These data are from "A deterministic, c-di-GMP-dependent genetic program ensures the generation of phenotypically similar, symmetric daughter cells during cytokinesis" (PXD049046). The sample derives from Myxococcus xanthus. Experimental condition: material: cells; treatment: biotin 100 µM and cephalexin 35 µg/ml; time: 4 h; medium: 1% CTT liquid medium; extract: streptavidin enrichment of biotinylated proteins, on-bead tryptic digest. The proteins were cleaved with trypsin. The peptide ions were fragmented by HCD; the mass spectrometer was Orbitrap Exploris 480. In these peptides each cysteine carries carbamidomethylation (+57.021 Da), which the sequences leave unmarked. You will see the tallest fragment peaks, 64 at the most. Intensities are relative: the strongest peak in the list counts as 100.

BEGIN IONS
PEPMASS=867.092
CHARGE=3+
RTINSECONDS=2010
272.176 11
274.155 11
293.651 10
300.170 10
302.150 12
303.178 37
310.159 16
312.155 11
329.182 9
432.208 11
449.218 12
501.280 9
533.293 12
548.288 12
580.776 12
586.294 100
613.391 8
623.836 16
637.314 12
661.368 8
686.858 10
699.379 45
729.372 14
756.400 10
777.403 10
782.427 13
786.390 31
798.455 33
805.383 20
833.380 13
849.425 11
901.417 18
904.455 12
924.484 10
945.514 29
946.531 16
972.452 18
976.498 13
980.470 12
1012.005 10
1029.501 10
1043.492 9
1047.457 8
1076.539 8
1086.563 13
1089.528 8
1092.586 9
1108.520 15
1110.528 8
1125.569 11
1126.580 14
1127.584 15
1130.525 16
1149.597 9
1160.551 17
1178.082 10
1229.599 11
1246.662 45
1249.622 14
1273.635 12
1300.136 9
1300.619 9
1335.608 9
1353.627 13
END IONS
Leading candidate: QVAGFSQDFQGSTPGFFVIPADQR [90%]
Modifications: none | Elemental formula: C118H171N31O36 | Theoretical neutral mass: 2598.2503 Da | Explained intensity: 46% | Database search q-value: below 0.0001 | Neutral mass: 2598.254 Da | Residues the ladder does not order: Q1-D8, F9-Q10, G11-T13, P20-D22, Q23-R24
Assigned peaks: 293.651 y5++ | 302.150 internal-PGF | 303.178 y2 | 449.218 internal-PGFF | 548.288 internal-PGFFV | 586.294 y5 | 623.836 y11++ | 661.368 internal-PGFFVI | 699.379 y6 | 798.455 y7 | 805.383 a8 | 833.380 b8 | 945.514 y8 | 1092.586 y9 | 1108.520 b10 | 1149.597 y10 | 1246.662 y11 | 1300.136 precursor++ | 1335.608 b13-H2O | 1353.627 b13